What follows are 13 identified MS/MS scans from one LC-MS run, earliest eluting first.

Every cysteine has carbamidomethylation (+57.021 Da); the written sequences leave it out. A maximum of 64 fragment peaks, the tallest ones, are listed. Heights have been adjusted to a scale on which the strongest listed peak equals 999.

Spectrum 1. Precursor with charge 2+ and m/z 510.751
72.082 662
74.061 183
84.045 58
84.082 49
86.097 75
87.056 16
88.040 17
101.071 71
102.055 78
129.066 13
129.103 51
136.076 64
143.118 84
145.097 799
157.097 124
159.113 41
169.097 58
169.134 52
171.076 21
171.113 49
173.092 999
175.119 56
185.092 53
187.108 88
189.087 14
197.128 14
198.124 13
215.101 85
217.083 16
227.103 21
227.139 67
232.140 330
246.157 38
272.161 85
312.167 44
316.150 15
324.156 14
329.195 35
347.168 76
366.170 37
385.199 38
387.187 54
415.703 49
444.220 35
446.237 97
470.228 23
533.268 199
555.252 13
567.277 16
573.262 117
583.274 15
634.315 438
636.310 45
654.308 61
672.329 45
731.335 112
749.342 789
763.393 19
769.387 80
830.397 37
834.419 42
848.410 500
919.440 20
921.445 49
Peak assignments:
- imm. V, 72.082
- a1, 74.061
- imm. D, 88.040
- internal AV-28, 143.118
- a2, 145.097
- internal SV-28, 159.113
- internal SV-18, 169.097
- internal TS-18, 171.076
- internal AV, 171.113
- b2, 173.092
- y1, 175.119
- internal SV, 187.108
- internal TS, 189.087
- internal VD, 215.101
- internal DT, 217.083
- y2, 232.140
- b3, 272.161
- internal VDT, 316.150
- y3, 347.168
- y7-18^2, 366.170
- b4, 387.187
- y8-18^2, 415.703
- y4, 446.237
- b5-18, 470.228
- y5, 533.268
- y6, 634.315
- y7-18, 731.335
- y7, 749.342
- y8-18, 830.397
- y8, 848.410
- y9, 919.440
Shortlist:
  TAVDTSVDGR - confident

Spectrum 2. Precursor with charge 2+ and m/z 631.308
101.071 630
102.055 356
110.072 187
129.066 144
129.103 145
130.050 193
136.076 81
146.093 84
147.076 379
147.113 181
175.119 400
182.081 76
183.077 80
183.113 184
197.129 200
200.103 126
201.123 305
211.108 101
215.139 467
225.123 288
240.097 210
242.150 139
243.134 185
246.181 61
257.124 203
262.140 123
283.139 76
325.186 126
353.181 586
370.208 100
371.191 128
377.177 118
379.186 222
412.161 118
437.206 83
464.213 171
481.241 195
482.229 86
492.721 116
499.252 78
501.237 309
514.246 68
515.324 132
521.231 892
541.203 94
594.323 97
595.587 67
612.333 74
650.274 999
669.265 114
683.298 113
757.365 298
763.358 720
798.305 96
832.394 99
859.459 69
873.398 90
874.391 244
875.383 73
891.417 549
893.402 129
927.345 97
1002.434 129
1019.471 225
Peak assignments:
- imm. Q, 101.071
- a1, 102.055
- y1, 175.119
- a2, 215.139
- b2-18, 225.123
- internal LQ, 242.150
- b2, 243.134
- internal QQ, 257.124
- b3-18, 353.181
- internal LQQ, 370.208
- b3, 371.191
- y3, 377.177
- y8-18^2, 437.206
- y4, 464.213
- b4-18, 481.241
- b4-17, 482.229
- b4, 499.252
- y9-18^2, 501.237
- y5, 521.231
- b5-18, 594.323
- b5, 612.333
- y6, 650.274
- y7, 763.358
- y8-18, 873.398
- y8-17, 874.391
- y8, 891.417
- y9, 1019.471
Shortlist:
  ELQQLEGSSDR - fairly confident

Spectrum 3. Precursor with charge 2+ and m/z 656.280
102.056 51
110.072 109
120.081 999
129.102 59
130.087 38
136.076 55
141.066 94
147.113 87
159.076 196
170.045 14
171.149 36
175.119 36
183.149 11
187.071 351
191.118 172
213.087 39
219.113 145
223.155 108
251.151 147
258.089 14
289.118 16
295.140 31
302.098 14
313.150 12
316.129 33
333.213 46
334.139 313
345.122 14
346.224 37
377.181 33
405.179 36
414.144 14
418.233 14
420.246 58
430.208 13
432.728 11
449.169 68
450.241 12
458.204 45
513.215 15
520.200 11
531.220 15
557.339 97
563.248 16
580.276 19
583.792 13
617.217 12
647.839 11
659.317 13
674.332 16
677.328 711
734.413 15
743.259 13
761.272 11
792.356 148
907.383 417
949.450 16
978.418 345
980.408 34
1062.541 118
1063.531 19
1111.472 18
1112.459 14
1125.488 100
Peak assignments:
- imm. E, 102.056
- imm. F, 120.081
- y1-18, 129.102
- y1-17, 130.087
- y1, 147.113
- a2, 159.076
- b2, 187.071
- internal FA-28, 191.118
- internal DP, 213.087
- internal FA, 219.113
- internal PC, 258.089
- internal ADD, 302.098
- b3-18, 316.129
- y3, 333.213
- b3, 334.139
- internal PCS, 345.122
- a4, 377.181
- b4, 405.179
- y4, 420.246
- internal FADD, 449.169
- b5, 520.200
- internal PCSSV, 531.220
- y10^2, 563.248
- y5, 580.276
- b6-18, 617.217
- y6-18, 659.317
- y6, 677.328
- y7, 792.356
- y8, 907.383
- y9, 978.418
- y10, 1125.488
Shortlist:
  GEFADDPCSSVK - confident

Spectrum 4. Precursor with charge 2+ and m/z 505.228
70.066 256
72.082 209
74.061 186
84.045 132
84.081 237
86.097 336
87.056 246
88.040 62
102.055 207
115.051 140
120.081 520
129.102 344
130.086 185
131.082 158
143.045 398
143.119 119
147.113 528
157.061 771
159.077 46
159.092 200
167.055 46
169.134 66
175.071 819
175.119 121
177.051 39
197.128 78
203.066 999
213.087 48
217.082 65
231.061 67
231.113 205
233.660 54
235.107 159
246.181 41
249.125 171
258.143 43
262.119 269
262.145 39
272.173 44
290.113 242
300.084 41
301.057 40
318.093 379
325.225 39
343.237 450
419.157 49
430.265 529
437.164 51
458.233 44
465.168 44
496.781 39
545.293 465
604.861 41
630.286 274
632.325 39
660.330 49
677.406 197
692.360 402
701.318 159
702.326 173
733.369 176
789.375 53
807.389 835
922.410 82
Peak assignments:
- imm. P, 70.066
- imm. V, 72.082
- imm. K-17, 84.081
- imm. D, 88.040
- imm. F, 120.081
- y1-18, 129.102
- y1-17, 130.086
- y1, 147.113
- internal PV-28, 169.134
- a2, 175.071
- internal PV, 197.128
- b2, 203.066
- internal DD, 231.061
- y2, 246.181
- b3-18, 300.084
- b3, 318.093
- y3-18, 325.225
- y3, 343.237
- y4, 430.265
- y5, 545.293
- y6, 692.360
- y7-18, 789.375
- y7, 807.389
- y8, 922.410
Shortlist:
  SDDFDSPVK - confident

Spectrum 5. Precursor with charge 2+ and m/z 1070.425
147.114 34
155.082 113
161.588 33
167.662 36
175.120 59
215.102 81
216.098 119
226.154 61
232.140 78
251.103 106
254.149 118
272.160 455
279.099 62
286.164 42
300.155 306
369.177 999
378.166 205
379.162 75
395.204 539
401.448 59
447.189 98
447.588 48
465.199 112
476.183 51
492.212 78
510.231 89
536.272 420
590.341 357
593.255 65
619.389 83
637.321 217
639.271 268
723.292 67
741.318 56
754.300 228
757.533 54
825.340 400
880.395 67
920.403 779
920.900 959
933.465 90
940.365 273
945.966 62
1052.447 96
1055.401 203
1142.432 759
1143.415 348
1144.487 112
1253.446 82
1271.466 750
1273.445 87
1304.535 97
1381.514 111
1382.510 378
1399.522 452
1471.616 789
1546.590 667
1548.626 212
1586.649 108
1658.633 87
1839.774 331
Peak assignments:
- y1, 175.120
- b2, 215.102
- internal SQ, 216.098
- y2, 232.140
- internal YS, 251.103
- internal DY, 279.099
- b3, 378.166
- internal YSQ, 379.162
- y3, 395.204
- b4-18, 447.189
- b4, 465.199
- y4-18, 492.212
- y4, 510.231
- b5, 593.255
- y5, 639.271
- b6-17, 723.292
- y6, 754.300
- y7, 825.340
- y8, 940.365
- y9, 1055.401
- y10, 1142.432
- y11-18, 1253.446
- y11, 1271.466
- y12-18, 1381.514
- y12-17, 1382.510
- y12, 1399.522
- y13, 1546.590
Shortlist:
  VDYSQFQESDDADEDYGR picked at isotope +1 - fairly confident

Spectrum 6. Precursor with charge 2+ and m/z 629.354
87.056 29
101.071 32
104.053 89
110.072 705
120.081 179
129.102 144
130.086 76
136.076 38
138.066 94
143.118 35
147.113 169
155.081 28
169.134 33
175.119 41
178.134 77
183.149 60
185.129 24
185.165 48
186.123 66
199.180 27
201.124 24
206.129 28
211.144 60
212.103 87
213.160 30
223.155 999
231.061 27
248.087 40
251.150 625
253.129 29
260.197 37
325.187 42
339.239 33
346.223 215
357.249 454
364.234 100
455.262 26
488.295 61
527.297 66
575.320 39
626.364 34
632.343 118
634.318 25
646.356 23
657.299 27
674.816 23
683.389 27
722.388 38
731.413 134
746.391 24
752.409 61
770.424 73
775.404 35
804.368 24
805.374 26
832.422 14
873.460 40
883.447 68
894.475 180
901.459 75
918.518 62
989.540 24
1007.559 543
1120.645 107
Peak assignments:
- imm. M, 104.053
- imm. H, 110.072
- y1-18, 129.102
- y1-17, 130.086
- imm. Y, 136.076
- y1, 147.113
- internal PL-28, 183.149
- internal PL, 211.144
- a2, 223.155
- b2, 251.150
- y2, 260.197
- y3-18, 339.239
- b3-18, 346.223
- y3, 357.249
- b3, 364.234
- y4, 488.295
- b4, 527.297
- y5, 575.320
- b5, 626.364
- y6, 632.343
- b6, 683.389
- y7, 731.413
- b7-18, 752.409
- b7, 770.424
- a8, 873.460
- b8-18, 883.447
- y8, 894.475
- b8, 901.459
- y9-18, 989.540
- y9, 1007.559
- y10, 1120.645
Shortlist:
  HILYVGSMPLK - confident

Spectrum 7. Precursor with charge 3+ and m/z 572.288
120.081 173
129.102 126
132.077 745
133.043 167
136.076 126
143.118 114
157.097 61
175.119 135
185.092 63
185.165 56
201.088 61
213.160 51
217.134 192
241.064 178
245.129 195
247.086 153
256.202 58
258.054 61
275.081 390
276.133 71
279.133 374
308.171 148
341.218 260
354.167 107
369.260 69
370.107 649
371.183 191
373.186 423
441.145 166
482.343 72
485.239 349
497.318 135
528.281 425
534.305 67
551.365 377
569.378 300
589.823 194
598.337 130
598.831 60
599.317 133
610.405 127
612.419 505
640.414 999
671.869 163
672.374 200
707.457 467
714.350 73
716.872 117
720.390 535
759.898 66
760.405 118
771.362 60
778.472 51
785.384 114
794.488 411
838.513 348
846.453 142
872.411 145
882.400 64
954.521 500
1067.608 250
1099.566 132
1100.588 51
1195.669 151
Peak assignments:
- imm. F, 120.081
- y1-18, 129.102
- imm. C(cam), 133.043
- a2, 247.086
- b2-17, 258.054
- b2, 275.081
- y3, 341.218
- internal PFQ, 373.186
- y4, 497.318
- y9^2, 534.305
- y10-17^2, 589.823
- y10^2, 598.337
- y5, 610.405
- y11^2, 671.869
- y11^2 M+1, 672.374
- y6, 707.457
- y12^2, 720.390
- y7, 794.488
- y8, 954.521
- y9, 1067.608
- y10, 1195.669
Shortlist:
  NCPFQLCSPIRPPK picked at isotope +1 - fairly confident

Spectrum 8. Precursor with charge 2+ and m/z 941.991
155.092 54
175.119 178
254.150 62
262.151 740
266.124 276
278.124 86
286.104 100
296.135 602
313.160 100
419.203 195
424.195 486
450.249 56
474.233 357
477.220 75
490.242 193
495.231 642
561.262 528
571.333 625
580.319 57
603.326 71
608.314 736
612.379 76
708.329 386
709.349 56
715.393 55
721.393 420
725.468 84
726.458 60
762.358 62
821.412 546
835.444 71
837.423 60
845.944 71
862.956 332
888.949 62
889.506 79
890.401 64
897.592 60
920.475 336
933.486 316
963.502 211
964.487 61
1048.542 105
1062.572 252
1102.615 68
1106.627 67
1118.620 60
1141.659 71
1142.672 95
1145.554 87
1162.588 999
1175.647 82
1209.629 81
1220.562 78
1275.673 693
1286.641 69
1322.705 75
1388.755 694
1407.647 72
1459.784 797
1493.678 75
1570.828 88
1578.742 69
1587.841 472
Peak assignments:
- y1, 175.119
- y2, 262.151
- internal HQ, 266.124
- b3-18, 278.124
- b3, 296.135
- b4, 424.195
- internal HQAL, 450.249
- y4, 474.233
- b5-18, 477.220
- b5, 495.231
- y5, 561.262
- a6, 580.319
- b6, 608.314
- y6, 708.329
- b7, 721.393
- y7, 821.412
- b8, 835.444
- b16-18^2, 845.944
- y15^2, 862.956
- y8, 920.475
- prec-17^2, 933.486
- b9, 963.502
- y9, 1048.542
- b10, 1062.572
- y10-17, 1145.554
- y10, 1162.588
- b11, 1175.647
- y11, 1275.673
- b12, 1322.705
- y12, 1388.755
- y13, 1459.784
- y14-17, 1570.828
- y14, 1587.841
Shortlist:
  TGHQALINQVLFSPDSR - confident

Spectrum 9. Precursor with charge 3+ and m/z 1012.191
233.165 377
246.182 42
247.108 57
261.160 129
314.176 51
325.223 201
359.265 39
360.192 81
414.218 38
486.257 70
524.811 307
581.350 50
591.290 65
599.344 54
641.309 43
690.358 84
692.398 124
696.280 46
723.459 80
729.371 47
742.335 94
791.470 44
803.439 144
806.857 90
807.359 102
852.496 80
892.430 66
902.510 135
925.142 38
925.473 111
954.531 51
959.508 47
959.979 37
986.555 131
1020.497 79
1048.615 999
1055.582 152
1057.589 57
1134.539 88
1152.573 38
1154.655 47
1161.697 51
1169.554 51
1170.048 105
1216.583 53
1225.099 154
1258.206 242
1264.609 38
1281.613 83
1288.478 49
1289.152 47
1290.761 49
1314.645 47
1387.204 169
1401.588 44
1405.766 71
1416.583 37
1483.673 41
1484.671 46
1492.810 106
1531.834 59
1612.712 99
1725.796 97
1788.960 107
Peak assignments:
- a2, 233.165
- y2, 246.182
- b2, 261.160
- internal PVK, 325.223
- y3, 359.265
- b8-18^2, 486.257
- y9^2, 524.811
- y10^2, 581.350
- internal PVEHQ, 591.290
- internal PVEHQV, 690.358
- internal PCFYQ, 696.280
- y6, 723.459
- internal PVKPCF, 729.371
- y7, 852.496
- y23^3, 925.142
- y23^3 M+1, 925.473
- y9, 1048.615
- y10, 1161.697
- y20-17^2, 1216.583
- y20^2, 1225.099
- y21^2, 1289.152
- y23^2, 1387.204
- y12, 1405.766
- y13, 1492.810
- b14-18, 1725.796
Shortlist:
  FIPVKPCFYQNFSDEIPVEHQVLVK picked at isotope +1 - fairly confident

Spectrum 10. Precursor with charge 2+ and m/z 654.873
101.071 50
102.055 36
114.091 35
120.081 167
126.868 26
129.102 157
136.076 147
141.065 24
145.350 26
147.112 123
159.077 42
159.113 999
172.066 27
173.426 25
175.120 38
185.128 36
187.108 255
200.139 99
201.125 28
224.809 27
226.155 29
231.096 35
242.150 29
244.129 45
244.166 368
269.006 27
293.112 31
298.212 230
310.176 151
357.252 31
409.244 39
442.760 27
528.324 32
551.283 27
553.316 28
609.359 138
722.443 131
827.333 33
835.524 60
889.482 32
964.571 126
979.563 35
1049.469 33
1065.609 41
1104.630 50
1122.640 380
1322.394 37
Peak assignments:
- imm. E, 102.055
- y1-18, 129.102
- imm. Y, 136.076
- internal GT-18, 141.065
- y1, 147.112
- internal GT, 159.077
- a2, 159.113
- b2, 187.108
- internal LS, 201.125
- internal TE, 231.096
- b3, 244.129
- y2, 310.176
- y3, 409.244
- y5, 609.359
- y6, 722.443
- y7, 835.524
- y8, 964.571
- y9, 1065.609
- y10-18, 1104.630
- y10, 1122.640
Shortlist:
  SVGTELLSLVYK - confident

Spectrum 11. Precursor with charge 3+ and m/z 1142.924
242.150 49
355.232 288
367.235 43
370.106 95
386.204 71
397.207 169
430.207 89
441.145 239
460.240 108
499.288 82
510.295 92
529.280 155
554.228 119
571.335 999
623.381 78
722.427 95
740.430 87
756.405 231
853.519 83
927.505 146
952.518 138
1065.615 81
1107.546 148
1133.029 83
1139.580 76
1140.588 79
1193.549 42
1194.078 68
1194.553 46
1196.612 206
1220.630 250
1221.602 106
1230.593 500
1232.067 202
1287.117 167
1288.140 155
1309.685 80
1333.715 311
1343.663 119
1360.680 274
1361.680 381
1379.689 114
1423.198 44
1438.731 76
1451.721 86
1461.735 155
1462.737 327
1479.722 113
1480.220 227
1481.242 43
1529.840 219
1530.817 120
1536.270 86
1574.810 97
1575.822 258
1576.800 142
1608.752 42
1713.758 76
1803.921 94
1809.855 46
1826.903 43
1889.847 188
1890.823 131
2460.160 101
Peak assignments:
- internal LQ, 242.150
- b3, 355.232
- internal ELGP, 397.207
- y4, 571.335
- b8-18, 722.427
- b8, 740.430
- b9, 853.519
- y8, 927.505
- y10, 1139.580
- y10 M+1, 1140.588
- y11, 1196.612
- y22-18^2, 1221.602
- y22^2, 1230.593
- y23^2, 1287.117
- y12, 1309.685
- y24^2, 1343.663
- b27-18^2, 1361.680
- y13, 1438.731
- y28^2, 1479.722
- y28^2 M+1, 1480.220
- y29^2, 1536.270
- y14, 1575.822
- y22, 2460.160
Shortlist:
  LLQLGGSALLPVCLGDDQHELGPDAAVDPWLR picked at isotope +1 - fairly confident

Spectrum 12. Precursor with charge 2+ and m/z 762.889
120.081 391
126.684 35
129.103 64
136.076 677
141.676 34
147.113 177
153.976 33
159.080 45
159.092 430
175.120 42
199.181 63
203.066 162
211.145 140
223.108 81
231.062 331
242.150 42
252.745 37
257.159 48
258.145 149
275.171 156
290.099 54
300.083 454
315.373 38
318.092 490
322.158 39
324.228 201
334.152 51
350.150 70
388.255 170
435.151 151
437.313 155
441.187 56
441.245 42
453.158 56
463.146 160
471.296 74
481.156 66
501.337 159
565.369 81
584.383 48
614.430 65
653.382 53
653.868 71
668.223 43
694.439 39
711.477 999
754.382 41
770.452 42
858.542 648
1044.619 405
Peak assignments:
- imm. F, 120.081
- y1-18, 129.103
- imm. Y, 136.076
- y1, 147.113
- imm. W, 159.092
- a2, 203.066
- internal PL, 211.145
- b2, 231.062
- internal LQ, 242.150
- y2-18, 257.159
- y2-17, 258.145
- y2, 275.171
- a3, 290.099
- b3-18, 300.083
- b3, 318.092
- internal YW-28, 322.158
- internal PLL, 324.228
- internal WF, 334.152
- internal YW, 350.150
- y3, 388.255
- internal PLLL, 437.313
- a4, 453.158
- b4-18, 463.146
- internal FPLL, 471.296
- b4, 481.156
- y4, 501.337
- internal PLLLQ, 565.369
- y5, 614.430
- y6-17, 694.439
- y6, 711.477
- prec-17^2, 754.382
- y7, 858.542
- y8, 1044.619
Shortlist:
  DDSYWFPLLLQK - confident

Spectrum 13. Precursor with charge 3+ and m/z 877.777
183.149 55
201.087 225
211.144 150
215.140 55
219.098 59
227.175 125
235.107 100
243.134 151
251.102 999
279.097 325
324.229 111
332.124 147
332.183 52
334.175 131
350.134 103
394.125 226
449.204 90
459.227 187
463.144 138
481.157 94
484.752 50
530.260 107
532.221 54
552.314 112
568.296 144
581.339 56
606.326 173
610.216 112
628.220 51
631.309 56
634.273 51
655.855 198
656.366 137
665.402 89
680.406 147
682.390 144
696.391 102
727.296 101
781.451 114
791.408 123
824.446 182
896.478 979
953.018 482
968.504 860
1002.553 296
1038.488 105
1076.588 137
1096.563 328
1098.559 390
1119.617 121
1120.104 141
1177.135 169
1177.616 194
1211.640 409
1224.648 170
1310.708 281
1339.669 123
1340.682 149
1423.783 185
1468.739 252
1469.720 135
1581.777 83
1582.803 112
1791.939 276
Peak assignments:
- internal LP-28, 183.149
- internal LP, 211.144
- internal LE-28, 215.140
- internal LL, 227.175
- internal SF, 235.107
- internal LE, 243.134
- a2, 251.102
- b2, 279.097
- internal LPL, 324.229
- internal DSF-18, 332.124
- internal SFV, 334.175
- internal DSF, 350.134
- b3, 394.125
- internal DSFV, 449.204
- b4-18, 463.144
- b4, 481.157
- y7^2, 484.752
- internal PLLED, 568.296
- b5-18, 610.216
- b5, 628.220
- internal PLLEDK, 696.391
- b6, 727.296
- y12^2, 791.408
- y14^2, 896.478
- y15^2, 953.018
- y7, 968.504
- y16^2, 1002.553
- y8, 1096.563
- y18^2, 1119.617
- y19^2, 1177.135
- y9, 1224.648
- y10, 1339.669
- y10 M+1, 1340.682
- y11, 1468.739
- y14, 1791.939
Shortlist:
  DYDSFVLPLLEDKQPCYILFR - confident

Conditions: The biological source of the sample is Homo sapiens. Fragmentation type: HCD.